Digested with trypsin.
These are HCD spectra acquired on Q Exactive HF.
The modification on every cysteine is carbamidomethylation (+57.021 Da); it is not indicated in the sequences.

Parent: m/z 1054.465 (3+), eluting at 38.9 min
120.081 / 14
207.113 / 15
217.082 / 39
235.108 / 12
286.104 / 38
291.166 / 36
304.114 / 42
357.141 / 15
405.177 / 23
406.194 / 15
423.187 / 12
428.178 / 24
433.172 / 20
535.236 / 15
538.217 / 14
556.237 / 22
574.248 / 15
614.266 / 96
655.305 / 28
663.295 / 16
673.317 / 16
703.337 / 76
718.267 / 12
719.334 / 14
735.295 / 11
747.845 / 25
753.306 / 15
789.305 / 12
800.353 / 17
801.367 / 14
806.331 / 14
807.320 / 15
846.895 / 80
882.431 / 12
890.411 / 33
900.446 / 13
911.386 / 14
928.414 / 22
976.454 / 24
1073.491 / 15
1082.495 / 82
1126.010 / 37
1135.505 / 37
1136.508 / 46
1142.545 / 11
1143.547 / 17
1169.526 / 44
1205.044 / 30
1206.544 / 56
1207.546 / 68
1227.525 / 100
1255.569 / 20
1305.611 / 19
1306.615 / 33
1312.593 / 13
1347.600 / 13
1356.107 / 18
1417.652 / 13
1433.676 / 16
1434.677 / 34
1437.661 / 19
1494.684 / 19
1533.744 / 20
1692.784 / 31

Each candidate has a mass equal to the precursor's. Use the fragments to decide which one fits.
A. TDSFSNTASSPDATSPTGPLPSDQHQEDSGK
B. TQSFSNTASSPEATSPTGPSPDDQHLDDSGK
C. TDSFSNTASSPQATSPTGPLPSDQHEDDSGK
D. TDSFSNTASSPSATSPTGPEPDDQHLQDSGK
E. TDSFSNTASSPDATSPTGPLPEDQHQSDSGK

Candidate A: TDSFSNTASSPDATSPTGPLPSDQHQEDSGK. Count of matched b and y ions: 27 for A, 2 for B, 14 for C, 14 for D and 24 for E.

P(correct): 99%
Peak labels:
y3+ +SGK	291.166
y4+ +D	406.194
y5+ +E	535.236
y6+ +Q	663.295
y7+ +H	800.353
y8+ +Q	928.414
y11+ +PSD	1227.525
y11++	614.266
y13+ +PL	1437.661
y13++	719.334
y14+ +G	1494.684
y14++	747.845
y16+ +PT	1692.784
y16++	846.895
y17++ +S	890.411
y19++ +AT	976.454
y21++ +PD	1082.495
y22++ +S	1126.010
y23++ +S	1169.526
y24++ +A	1205.044
y25++ +T	1255.569
y26++ +N	1312.593
y27++ +S	1356.107
b2+ +TD	217.082
b3+ +S	304.114
b5+ +FS	538.217
b7+ +NT	753.306
y21-H2O++	1073.491
y27-NH3++	1347.600
b3-H2O+	286.104
b4-H2O+	433.172
b7-H2O+	735.295
b8-H2O+	806.331
b8-NH3+	807.320
internal SF-CO	207.113
internal SF	235.108
internal PSDQ	428.178
imm. F	120.081